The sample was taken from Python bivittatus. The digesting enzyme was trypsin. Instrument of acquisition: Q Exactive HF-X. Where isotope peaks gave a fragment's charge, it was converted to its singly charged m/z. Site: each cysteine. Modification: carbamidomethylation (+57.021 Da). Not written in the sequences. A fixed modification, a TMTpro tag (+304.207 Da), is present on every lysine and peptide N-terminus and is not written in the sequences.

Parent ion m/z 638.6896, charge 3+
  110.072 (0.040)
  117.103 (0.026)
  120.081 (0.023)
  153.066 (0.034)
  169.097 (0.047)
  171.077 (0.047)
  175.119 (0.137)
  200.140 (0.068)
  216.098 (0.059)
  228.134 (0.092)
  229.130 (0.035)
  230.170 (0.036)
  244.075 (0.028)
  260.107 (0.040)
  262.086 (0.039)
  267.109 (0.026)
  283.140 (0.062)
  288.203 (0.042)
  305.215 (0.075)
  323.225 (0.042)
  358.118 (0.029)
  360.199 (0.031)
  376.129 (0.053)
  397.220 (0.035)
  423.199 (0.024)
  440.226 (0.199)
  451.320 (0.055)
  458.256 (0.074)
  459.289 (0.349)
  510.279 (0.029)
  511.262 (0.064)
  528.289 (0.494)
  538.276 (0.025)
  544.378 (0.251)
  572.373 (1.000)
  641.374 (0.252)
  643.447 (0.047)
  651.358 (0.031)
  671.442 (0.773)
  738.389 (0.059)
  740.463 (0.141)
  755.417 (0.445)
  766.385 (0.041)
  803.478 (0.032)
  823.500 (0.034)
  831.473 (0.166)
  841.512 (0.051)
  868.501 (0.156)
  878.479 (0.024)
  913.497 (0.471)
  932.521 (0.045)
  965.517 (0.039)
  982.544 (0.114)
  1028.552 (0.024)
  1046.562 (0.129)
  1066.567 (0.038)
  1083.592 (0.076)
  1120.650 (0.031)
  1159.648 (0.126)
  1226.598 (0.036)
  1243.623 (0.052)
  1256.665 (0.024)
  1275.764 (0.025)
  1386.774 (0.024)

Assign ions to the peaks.
- y_1, 175.119
- y_3, 360.199
- y_4^2+, 229.130
- y_5, 528.289
- y_6, 641.374
- y_7, 755.417
- y_8, 868.501
- y_9, 982.544
- y_10, 1083.592
- y_11, 1243.623
- b_2, 459.289
- b_3, 572.373
- b_4, 671.442
- b_5, 831.473
- b_6, 932.521
- b_7, 1046.562
- b_8, 1159.648
- b_10, 1386.774
- y_4-17, 440.226
- y_5-17, 511.262
- y_7-17, 738.389
- y_9-17, 965.517
- y_10-17, 1066.567
- y_11-17, 1226.598
- b_7-18, 1028.552
- b_9-17, 1256.665
- a_3, 544.378
- a_4, 643.447
- a_5, 803.478
- int AP, 169.097
- int NL-28, 200.140
- int TN, 216.098
- int NL, 228.134
- int CT-18, 244.075
- int VC, 260.107
- int CT, 262.086
- int PGQ, 283.140
- int CTN-18, 358.118
- int CTN, 376.129
- intact tag, 305.215

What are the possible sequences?
PGIVCTNLNIAPGQR
Estimated confidence: confident
Competing matches: none found

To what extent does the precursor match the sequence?
Calculated m/z 638.6899 implies an error of -0.4 ppm.

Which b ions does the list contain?
b2, b3, b4, b5, b6, b7, b8 and b10.